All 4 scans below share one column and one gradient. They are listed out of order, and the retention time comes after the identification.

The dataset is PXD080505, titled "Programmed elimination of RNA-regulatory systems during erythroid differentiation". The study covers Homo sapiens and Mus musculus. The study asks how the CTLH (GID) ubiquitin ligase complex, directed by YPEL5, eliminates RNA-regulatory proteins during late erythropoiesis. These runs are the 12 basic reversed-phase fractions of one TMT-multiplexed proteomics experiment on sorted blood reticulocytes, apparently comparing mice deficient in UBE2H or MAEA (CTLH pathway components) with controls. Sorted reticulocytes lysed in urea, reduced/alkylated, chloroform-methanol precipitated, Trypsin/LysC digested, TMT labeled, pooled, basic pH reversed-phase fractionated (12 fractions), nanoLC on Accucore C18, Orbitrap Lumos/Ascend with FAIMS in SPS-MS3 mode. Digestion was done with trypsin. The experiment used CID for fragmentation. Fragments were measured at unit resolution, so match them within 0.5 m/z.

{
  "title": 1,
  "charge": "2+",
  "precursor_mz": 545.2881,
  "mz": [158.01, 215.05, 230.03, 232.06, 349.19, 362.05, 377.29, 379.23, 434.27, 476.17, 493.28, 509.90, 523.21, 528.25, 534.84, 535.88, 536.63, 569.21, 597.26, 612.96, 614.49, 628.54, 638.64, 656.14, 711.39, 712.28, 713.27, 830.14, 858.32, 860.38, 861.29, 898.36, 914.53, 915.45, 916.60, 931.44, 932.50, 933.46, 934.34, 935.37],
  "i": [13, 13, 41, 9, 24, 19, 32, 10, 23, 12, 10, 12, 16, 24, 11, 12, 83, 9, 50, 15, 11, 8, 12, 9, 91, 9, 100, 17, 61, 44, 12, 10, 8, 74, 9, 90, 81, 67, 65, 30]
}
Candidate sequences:
#1 (tmt)-FGYNFGR (prob. 0.99)
What each peak is: 158.01 is y1-17, 215.05 is y2-17, 232.06 is y2, 349.19 is a1, 377.29 is b1, 379.23 is y3, 434.27 is b2, 476.17 is y4-17, 493.28 is y4, 536.63 is prec-18^2, 569.21 is a3, 597.26 is b3, 656.14 is y5, 711.39 is b4, 712.28 is b4 13C, 713.27 is y6, 858.32 is b5, 898.36 is b6-17, 915.45 is b6, 916.60 is b6 13C
Eluted at 37.3 min

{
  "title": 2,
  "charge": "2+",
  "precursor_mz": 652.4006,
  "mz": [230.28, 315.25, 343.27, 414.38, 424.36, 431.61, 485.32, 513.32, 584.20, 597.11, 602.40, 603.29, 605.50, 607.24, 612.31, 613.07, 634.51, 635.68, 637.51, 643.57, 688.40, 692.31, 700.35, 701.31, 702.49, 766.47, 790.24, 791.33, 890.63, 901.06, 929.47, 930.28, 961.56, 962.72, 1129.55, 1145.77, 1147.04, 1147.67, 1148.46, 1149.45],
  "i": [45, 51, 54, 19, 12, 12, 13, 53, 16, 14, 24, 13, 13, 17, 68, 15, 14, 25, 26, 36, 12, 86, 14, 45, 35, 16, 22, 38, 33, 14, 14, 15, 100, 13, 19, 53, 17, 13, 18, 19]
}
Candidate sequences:
#1 (tmt)-IAVVPGYISR (prob. 0.99)
What each peak is: 315.25 is a1, 343.27 is b1, 414.38 is b2, 485.32 is a3, 513.32 is b3, 612.31 is b4, 643.57 is prec-18^2, 692.31 is y6, 766.47 is b6, 791.33 is y7, 890.63 is y8, 929.47 is b7, 961.56 is y9, 962.72 is y9 13C, 1129.55 is b9
Eluted at 53.1 min

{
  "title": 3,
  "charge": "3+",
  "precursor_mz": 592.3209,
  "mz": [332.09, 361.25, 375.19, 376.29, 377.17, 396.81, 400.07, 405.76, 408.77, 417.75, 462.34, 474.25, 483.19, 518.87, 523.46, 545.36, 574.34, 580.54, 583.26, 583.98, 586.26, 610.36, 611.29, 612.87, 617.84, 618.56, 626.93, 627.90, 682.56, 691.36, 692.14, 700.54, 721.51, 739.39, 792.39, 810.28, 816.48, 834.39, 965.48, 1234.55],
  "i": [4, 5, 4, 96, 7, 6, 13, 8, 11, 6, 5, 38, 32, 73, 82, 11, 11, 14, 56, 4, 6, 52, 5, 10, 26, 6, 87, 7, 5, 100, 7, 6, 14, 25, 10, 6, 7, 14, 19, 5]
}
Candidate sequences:
#1 (tmt)-MALSTTMAESFK(tmt) (prob. 0.99)
What each peak is: 361.25 is b1, 376.29 is y1, 377.17 is y1 13C, 405.76 is y5^2, 408.77 is b6-18^2, 417.75 is b6^2, 462.34 is y6-18^2, 474.25 is b7-18^2, 483.19 is b7^2, 518.87 is b8^2, 523.46 is y2, 545.36 is b3, 574.34 is b9-18^2, 583.26 is b9^2, 586.26 is prec-18^3, 610.36 is y3, 611.29 is y3 13C, 617.84 is b10-18^2, 626.93 is b10^2, 691.36 is b11-18^2, 700.54 is b11^2, 739.39 is y4, 792.39 is y5-18, 816.48 is b6-18, 834.39 is b6, 965.48 is b7, 1234.55 is b10-18
Eluted at 65.0 min

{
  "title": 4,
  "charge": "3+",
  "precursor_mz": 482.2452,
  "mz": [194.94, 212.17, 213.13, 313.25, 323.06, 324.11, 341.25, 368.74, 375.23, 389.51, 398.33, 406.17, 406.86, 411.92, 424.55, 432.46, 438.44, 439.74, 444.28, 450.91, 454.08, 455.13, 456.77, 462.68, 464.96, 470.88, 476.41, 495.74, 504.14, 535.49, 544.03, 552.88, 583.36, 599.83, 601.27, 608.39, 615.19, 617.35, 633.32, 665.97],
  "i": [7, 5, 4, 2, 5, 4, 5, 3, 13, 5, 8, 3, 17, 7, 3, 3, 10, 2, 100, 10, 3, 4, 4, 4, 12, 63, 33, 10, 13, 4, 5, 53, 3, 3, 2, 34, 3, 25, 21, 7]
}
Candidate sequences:
#1 NPENK(tmt)EEAER (prob. 0.99)
What each peak is: 212.17 is b2, 313.25 is a3, 341.25 is b3, 375.23 is y3, 406.86 is b5^2, 444.28 is y9^3, 455.13 is b4, 476.41 is prec-18^3, 495.74 is y6^2, 504.14 is y4, 552.88 is y7^2, 608.39 is y8-18^2, 617.35 is y8^2, 633.32 is y5, 665.97 is y9^2
Eluted at 4.6 min